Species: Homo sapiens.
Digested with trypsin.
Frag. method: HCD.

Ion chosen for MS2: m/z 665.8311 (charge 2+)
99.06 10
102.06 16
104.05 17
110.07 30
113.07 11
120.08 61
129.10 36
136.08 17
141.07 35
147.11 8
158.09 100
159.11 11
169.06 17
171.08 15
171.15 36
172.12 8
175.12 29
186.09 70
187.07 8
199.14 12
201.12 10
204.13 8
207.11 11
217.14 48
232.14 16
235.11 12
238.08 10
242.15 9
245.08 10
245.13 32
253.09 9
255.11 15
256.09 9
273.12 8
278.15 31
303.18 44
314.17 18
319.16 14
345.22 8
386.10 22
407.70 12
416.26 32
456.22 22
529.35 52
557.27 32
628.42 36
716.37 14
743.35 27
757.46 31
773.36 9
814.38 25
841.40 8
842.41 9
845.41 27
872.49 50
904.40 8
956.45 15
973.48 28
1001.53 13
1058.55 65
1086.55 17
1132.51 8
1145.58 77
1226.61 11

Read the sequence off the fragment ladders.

The 2+ precursor ion, m/z 665.8311, has neutral mass 1329.648 Da.

Reading the y ions from the C-terminus, with water plus a proton (19.018) as the start:
y1 175.12: +156.10 = R
y 303.18: +128.06 = a mass that would fit Q, or A + G
y 416.26: +113.08 = L/I
y 529.35: +113.09 = L/I
y 628.42: +99.07 = V
y 757.46: +129.04 = E
y 872.49: +115.03 = D
y 1001.53: +129.04 = E
y 1058.55: +57.02 = G
y 1145.58: +87.03 = S
From the last y ion to the intact peptide (MH+): 185.07 = a mass that would fit A + N, or G + Q

b series, N-terminal residue first, counted from a proton (1.007):
b2 186.09: +185.08 = a mass that would fit A + N, or G + Q
b3 273.12: +87.03 = S

That gives [185.08 Da]SGEDEVLL[128.06 Da]R; these steps do not settle the rest. Any L could be I.

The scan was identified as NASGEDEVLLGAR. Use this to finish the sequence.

- NA: calculated 185.080, observed 185.08
- GA: calculated 128.059, observed 128.06
Calculated mass 1329.652 Da; observed 1329.648 Da.

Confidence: good, 90%
Ion assignments: y1 175.12, y3 303.18, y4 416.26, y5 529.35, y6 628.42, y7 757.46, y8 872.49, y9 1001.53, y10 1058.55, y11 1145.58, b2 186.09, b3 273.12, b2-NH3 169.06, b3-H2O 255.11, b3-NH3 256.09, a2 158.09, int GE 187.07, int LGA 242.15, int ED 245.08, imm E 102.06